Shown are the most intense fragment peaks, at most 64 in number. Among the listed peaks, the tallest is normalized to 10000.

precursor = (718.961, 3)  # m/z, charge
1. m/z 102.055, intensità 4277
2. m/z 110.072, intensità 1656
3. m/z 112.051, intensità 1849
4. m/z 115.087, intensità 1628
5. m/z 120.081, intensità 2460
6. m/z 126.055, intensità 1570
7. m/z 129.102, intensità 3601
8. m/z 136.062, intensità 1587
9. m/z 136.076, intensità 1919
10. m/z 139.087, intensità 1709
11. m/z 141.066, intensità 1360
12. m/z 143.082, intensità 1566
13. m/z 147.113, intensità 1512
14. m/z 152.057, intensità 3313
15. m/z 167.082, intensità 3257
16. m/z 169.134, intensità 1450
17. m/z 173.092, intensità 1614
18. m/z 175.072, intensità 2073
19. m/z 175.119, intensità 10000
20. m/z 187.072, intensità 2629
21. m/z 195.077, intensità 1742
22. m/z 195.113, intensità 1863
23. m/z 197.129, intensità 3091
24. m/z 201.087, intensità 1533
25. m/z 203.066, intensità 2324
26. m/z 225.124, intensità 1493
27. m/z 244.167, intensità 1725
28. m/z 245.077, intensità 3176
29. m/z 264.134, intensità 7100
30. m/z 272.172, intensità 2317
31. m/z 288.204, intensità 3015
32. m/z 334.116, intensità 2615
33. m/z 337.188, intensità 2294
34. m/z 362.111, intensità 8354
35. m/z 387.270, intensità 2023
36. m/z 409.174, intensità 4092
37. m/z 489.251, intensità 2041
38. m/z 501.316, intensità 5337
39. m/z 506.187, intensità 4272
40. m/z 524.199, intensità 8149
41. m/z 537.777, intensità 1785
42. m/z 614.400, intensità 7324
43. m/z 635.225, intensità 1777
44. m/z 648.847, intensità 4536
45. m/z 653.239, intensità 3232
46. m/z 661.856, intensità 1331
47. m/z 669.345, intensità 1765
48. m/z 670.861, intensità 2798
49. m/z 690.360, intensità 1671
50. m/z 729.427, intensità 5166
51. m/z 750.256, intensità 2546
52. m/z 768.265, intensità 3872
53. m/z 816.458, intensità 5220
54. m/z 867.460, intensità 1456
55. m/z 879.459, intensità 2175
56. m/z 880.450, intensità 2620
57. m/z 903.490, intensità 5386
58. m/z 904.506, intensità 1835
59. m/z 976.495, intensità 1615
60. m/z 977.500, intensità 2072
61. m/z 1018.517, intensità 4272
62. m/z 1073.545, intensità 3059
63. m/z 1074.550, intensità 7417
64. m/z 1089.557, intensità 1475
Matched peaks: y1 (175.119), y2 (288.204), y3 (387.270), y4 (501.316), y5 (614.400), y6 (729.427), y7 (816.458), y8 (903.490), y9 (1018.517), y10 (1089.557), b2 (225.124), b4-H3PO4 (409.174), b5-H3PO4 (524.199), b6-H3PO4 (653.239), b7-H3PO4 (768.265), a2 (197.129), imm. E (102.055)
Candidates:
* (-17.03)-QLS(+79.97)DDEDEAADSSDLNVLR (confidence 0.99)
Formula: C83H132N23O42P | Monoisotopic mass: 2153.8638 Da | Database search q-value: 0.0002 | Organism: Neurospora crassa | Observed mass: 2153.861 Da

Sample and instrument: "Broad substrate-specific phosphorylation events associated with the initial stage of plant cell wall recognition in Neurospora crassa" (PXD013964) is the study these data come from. Taxonomy: Neurospora crassa. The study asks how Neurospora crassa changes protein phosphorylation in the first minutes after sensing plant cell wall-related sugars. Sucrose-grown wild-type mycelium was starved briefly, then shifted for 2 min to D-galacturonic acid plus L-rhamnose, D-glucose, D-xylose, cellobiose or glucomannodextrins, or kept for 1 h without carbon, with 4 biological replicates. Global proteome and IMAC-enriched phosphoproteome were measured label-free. Recorded for this sample: strain: FGSC 2489; genotype: wild type; medium: Vogel's salts, pre-grown on 2% sucrose; treatment: D-galacturonic acid + L-rhamnose; dose: 1 mM each; time: 2 minute; extract: IMAC phosphopeptide enrichment. Proteolysis: trypsin. What were the spectra measured on? Q Exactive.